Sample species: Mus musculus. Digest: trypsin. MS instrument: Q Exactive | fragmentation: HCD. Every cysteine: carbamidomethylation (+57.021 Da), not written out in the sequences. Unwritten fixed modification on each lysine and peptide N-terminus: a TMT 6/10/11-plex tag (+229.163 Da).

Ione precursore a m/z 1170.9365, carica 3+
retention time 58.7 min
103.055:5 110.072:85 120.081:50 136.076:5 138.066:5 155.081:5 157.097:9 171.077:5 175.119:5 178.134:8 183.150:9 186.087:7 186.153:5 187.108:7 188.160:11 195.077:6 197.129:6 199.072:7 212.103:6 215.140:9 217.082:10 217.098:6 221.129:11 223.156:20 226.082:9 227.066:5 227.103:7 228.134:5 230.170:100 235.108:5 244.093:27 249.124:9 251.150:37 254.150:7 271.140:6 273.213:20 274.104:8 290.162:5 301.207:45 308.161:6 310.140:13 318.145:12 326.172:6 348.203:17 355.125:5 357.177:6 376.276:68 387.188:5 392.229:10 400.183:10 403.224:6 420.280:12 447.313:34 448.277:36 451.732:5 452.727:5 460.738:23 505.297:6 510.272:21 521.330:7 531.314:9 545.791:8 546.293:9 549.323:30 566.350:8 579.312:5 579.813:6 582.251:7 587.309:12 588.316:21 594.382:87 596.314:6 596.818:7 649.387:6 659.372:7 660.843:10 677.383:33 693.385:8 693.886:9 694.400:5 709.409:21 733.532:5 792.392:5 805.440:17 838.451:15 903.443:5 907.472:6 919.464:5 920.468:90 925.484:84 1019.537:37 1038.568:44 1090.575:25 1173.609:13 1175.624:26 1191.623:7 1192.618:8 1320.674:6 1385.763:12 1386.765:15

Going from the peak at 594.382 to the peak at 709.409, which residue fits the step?
A difference of 115.027 is observed; it matches aspartate (D), residue mass 115.027.

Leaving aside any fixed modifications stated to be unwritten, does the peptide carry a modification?
No.

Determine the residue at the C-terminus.
Lysine, i.e. K.

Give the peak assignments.
376.276 y1 +K
447.313 y2 +A
594.382 y3 +F
709.409 y4 +D
838.451 y5 +E
925.484 y6 +S
1038.568 y7 +L
1175.624 y8 +H
588.316 y8^2
1385.763 y10 +PL
693.385 y10^2
301.207 b1 +A
448.277 b2 +F
549.323 b3 +T
677.383 b4 +Q
805.440 b5 +Q
920.468 b6 +D
1019.537 b7 +V
1090.575 b8 +A
1191.623 b9 +T
907.472 y6-H2O
579.312 y8-H2O^2
531.314 b3-H2O
659.372 b4-H2O
903.443 b6-NH3
1173.609 b9-H2O
1320.674 b10-H2O
273.213 a1
420.280 a2
521.330 a3
649.387 a4
186.087 internal AN
197.129 internal LT-H2O
199.072 internal SE-H2O
212.103 internal NP
215.140 internal LT
217.082 internal SE
217.098 internal FS-H2O
221.129 internal FT-CO
223.156 internal LH-CO
235.108 internal FS
244.093 internal QD
249.124 internal FT
251.150 internal LH
274.104 internal TGD
348.203 internal PLH
387.188 internal DVAT
110.072 immonium H
120.081 immonium F
230.170 intact tag
579.813 y8-H2O^2 iso1
693.886 y10^2 iso1
1192.618 b9 iso1
1386.765 y10 iso1

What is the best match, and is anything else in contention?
{"AFTQQDVATFSELTGDANPLHLSEDFAK": "secure, 99%"}